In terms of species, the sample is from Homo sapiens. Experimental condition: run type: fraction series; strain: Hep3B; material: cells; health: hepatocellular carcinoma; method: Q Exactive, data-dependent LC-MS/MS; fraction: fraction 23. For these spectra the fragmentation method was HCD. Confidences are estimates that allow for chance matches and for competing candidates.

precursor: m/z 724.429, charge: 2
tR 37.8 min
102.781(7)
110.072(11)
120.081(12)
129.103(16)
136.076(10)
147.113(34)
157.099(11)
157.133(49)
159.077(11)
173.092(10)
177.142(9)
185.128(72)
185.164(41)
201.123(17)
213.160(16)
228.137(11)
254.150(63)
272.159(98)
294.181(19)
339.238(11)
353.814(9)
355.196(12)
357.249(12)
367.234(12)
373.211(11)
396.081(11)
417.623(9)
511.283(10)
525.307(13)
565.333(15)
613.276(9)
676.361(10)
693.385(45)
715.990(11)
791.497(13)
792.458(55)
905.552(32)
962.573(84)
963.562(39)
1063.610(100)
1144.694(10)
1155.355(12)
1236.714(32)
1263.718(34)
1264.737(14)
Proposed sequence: IASLTGLVQSALFK (confidence 99%)
Mods: none; Elemental formula: C67H114N16O19; Calculated mass: 1446.8446 Da; Organism: Homo sapiens; Neutral mass: 1446.843 Da
Ion assignments: 147.113: y1, 294.181: y2, 565.333: y5, 693.385: y6, 792.458: y7, 905.552: y8, 962.573: y9, 1063.610: y10, 1263.718: y12, 185.128: b2, 272.159: b3, 129.103: y1-H2O, 676.361: y6-NH3, 254.150: b3-H2O, 367.234: b4-H2O, 525.307: b6-H2O, 157.133: a2, 159.077: int. AS, 185.164: int. LV-CO, 201.123: int. SL, 213.160: int. LV, 120.081: imm F